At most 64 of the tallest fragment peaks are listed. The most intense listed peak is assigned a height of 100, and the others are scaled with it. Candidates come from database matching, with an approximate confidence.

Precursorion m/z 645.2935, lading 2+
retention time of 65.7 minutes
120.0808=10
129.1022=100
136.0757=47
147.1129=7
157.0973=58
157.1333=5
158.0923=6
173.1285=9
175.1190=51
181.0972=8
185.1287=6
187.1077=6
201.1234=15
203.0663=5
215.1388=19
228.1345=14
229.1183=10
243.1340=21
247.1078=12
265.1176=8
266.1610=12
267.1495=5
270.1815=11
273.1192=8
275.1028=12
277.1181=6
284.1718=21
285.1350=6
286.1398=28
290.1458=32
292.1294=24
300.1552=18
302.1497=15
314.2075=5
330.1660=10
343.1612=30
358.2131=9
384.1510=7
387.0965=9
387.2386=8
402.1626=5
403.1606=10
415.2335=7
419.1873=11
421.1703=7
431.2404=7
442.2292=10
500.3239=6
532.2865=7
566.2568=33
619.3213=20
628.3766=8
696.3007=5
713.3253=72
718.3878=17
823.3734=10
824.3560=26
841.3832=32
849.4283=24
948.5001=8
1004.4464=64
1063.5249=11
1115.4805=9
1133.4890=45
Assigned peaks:
129.1022 → a1
713.3253 → y5
1004.4464 → y7
157.0973 → b1
175.1190 → y1
136.0757 → Y immonium
1133.4890 → y8
566.2568 → y4
841.3832 → y6
290.1458 → y2
286.1398 → b2
824.3560 → y6-NH3
292.1294 → internal YQ
419.1873 → y3
403.1606 → internal EYQ-H2O
823.3734 → y6-H2O
120.0808 → F immonium
273.1192 → y2-NH3
421.1703 → internal EYQ
277.1181 → internal FE
158.0923 → y1-NH3
402.1626 → y3-NH3
696.3007 → y5-NH3
Ranking:
#1 (carb)-IEYQFFEDR	high, 99%
Molecular formula: C59H80N14O19 | Monoisotopic mass: 1288.5724 Da | Precursor mass error: +0.0 ppm | Explained intensity: 60% | Source protein: UDP-glucose:glycoprotein glucosyltransferase 1 (UGGT1, Q9NYU2) | Taxon: Homo sapiens | Residues the ladder does not order: none

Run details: This sample is of Homo sapiens origin. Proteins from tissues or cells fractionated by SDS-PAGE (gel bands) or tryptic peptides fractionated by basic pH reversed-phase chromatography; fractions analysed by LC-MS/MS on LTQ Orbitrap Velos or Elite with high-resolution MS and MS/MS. Sample details: clinical group: histologically normal; time: adult; material: monocytes; extract: basic reversed-phase peptide fractionation; method: basic reversed-phase fractionation, LTQ Orbitrap Elite; fraction: 03. Protein cleavage by trypsin. Ions fragmented via HCD.